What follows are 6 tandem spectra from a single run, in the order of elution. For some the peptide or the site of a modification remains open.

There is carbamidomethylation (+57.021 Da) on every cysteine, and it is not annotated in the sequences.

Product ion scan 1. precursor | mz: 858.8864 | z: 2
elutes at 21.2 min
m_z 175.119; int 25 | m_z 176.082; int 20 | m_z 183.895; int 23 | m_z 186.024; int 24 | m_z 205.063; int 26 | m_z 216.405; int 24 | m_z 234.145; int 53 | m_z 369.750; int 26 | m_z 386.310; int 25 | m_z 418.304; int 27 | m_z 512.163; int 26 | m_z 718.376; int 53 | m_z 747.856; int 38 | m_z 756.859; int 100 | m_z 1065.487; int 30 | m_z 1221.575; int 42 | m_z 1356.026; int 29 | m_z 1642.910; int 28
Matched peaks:
234.145,y2
718.376,y6
1065.487,y8
1221.575,y10
756.859,y13^2
205.063,b2
747.856,y13-18^2
Top candidate: GM[Oxidation]PGHGVEW[Dioxidation]NEQISK (40%)

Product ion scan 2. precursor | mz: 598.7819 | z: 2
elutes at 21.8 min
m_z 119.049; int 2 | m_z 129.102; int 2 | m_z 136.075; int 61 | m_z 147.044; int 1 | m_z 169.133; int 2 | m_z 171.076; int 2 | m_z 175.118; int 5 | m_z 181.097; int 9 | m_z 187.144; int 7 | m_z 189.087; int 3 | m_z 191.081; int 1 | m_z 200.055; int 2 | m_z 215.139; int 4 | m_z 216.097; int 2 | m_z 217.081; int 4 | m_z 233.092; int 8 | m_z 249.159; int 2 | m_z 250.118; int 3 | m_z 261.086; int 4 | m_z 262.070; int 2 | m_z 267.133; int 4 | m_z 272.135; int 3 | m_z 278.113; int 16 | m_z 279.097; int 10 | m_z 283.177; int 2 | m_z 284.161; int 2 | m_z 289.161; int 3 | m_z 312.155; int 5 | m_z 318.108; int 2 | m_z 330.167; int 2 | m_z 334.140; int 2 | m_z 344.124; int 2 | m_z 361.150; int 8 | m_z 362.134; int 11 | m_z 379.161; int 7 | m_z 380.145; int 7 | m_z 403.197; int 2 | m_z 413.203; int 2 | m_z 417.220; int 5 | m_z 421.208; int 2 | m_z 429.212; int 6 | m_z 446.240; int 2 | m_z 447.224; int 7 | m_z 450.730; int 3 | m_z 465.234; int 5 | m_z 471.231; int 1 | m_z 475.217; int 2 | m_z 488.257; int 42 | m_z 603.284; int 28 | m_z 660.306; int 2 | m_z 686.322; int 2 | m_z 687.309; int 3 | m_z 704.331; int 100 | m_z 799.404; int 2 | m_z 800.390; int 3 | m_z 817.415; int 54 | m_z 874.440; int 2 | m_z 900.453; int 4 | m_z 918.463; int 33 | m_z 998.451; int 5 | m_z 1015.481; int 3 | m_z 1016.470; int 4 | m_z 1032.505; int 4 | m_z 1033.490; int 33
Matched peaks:
175.118,y1
289.161,y2
417.220,y3
488.257,y4
603.284,y5
704.331,y6
817.415,y7
918.463,y8
1033.490,y9
279.097,b2
380.145,b3
272.135,y2-17
471.231,y4-17
686.322,y6-18
687.309,y6-17
799.404,y7-18
800.390,y7-17
900.453,y8-18
450.730,y8-18^2
1015.481,y9-18
1016.470,y9-17
261.086,b2-18
262.070,b2-17
362.134,b3-18
475.217,b4-18
187.144,int. TI-28
189.087,int. N[Deamidated]T-28
215.139,int. TI
217.081,int. N[Deamidated]T
312.155,int. N[Deamidated]TI-18
330.167,int. N[Deamidated]TI
136.075,imm(Y)
Top candidate: YN[Deamidated]TITDAQNR (95%)

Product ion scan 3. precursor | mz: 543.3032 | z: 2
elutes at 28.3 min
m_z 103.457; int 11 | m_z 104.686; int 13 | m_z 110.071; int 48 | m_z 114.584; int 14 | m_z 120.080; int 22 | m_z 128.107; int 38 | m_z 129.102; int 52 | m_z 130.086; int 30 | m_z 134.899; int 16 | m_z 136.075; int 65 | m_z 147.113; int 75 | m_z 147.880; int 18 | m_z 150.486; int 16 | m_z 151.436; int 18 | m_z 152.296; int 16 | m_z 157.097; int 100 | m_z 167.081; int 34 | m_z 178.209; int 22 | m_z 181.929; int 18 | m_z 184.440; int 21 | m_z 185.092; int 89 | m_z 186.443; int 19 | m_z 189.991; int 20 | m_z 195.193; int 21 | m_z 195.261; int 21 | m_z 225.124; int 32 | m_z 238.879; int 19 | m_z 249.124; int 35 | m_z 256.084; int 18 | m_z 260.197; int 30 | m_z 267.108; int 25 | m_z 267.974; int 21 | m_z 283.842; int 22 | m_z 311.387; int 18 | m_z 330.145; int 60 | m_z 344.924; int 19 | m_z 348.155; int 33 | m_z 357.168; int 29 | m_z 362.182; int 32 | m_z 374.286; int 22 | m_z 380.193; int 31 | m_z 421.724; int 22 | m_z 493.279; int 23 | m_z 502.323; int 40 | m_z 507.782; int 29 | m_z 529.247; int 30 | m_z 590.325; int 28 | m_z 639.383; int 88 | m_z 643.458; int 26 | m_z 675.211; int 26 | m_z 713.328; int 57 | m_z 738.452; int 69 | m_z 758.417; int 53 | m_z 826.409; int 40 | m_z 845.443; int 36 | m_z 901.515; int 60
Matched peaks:
147.113,y1
260.197,y2
502.323,y4
639.383,y5
738.452,y6
901.515,y7
185.092,b2
348.155,b3
713.328,b6
357.168,b6^2
826.409,b7
129.102,y1-18
130.086,y1-17
167.081,b2-18
330.145,b3-18
157.097,a2
267.108,int. HE
362.182,int. HEL-18
380.193,int. HEL
493.279,int. HELI
110.071,imm(H)
136.075,imm(Y)
Top candidate: [Delta:H(2)C(2)]-ASYVHELIK (55%)

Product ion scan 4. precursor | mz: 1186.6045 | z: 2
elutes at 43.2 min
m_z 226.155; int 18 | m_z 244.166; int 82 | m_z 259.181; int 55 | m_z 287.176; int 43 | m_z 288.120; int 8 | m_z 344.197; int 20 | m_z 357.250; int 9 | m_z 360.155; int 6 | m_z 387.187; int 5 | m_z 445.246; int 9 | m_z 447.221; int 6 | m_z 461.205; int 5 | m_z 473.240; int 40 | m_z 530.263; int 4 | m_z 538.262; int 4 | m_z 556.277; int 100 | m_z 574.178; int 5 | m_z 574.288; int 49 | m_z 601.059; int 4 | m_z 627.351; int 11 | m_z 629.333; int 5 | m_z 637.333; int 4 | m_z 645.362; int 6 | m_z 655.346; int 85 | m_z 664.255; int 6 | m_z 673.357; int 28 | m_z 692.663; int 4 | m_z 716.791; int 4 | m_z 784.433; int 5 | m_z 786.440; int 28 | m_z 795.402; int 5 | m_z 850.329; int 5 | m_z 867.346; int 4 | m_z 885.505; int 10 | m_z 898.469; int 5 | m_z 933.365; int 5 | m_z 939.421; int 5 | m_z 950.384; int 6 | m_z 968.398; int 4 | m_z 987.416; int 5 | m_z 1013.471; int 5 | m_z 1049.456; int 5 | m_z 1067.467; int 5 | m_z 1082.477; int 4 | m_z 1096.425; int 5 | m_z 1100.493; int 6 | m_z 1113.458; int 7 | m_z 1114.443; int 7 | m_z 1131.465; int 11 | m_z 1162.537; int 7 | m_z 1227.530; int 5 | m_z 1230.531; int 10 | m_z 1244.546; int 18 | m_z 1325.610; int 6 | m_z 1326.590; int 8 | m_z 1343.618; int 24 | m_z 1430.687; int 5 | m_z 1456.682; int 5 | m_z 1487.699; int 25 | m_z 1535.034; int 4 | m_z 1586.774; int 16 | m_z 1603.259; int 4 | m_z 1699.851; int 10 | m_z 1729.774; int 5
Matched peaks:
244.166,y2
357.250,y3
898.469,y7
1430.687,y12
1487.699,y13
1586.774,y14
1699.851,y15
287.176,b2
344.197,b3
473.240,b4
574.288,b5
673.357,b6
786.440,b7
885.505,b8
226.155,y2-18
556.277,b5-18
655.346,b6-18
259.181,a2
445.246,a4
645.362,a6
288.120,int. GET
387.187,int. GETV
Top candidate: [Delta:H(2)C(2)]-LFGETVIVGSSKDDNYTYIPK (90%)

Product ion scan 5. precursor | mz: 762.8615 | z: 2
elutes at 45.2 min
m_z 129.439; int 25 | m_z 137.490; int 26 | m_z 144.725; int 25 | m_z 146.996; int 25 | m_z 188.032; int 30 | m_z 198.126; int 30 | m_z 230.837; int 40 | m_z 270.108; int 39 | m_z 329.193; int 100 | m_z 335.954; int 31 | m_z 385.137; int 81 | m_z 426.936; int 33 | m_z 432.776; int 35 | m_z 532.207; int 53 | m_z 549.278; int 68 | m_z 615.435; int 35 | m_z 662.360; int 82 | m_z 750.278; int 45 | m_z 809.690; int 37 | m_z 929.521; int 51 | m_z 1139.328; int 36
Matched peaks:
329.193,y3
549.278,y5
662.360,y6
270.108,b2
385.137,b3
532.207,b4
750.278,b6
929.521,y9-64
Top candidate: [Delta:H(2)C(2)]-ENDFAM[Oxidation]ILGYPGR (90%)

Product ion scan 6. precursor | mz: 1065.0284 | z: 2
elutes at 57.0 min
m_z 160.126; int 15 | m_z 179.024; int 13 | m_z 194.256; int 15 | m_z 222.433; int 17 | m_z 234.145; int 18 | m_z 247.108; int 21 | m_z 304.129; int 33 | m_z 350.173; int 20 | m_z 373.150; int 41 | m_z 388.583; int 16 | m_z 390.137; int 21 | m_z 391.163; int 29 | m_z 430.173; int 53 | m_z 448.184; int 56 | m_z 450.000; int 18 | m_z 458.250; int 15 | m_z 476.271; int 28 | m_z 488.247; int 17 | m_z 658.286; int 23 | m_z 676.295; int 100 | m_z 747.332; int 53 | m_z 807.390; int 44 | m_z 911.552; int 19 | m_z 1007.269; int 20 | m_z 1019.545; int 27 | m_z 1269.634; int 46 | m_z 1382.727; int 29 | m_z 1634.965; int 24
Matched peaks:
234.145,y2
476.271,y4
807.390,y7
1019.545,y9
1269.634,y11
1382.727,y12
247.108,b2
304.129,b3
391.163,b4
448.184,b5
676.295,b7
747.332,b8
373.150,b4-18
430.173,b5-18
658.286,b7-18
350.173,int. SYV
Top candidate: [Delta:H(2)C(2)]-YGGSGLDAISYVIAMEEISK (90%)

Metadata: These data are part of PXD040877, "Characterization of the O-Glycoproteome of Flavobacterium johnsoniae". Sample source (organism): Flavobacterium johnsoniae UW101. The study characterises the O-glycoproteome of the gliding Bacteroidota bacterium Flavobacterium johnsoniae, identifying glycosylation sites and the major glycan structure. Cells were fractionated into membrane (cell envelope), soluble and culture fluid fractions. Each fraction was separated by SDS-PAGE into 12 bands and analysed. Experimental condition: strain: UW101; extract: SDS-PAGE gel bands, trypsin digest. Digest: trypsin. Data were collected on Orbitrap Fusion Lumos.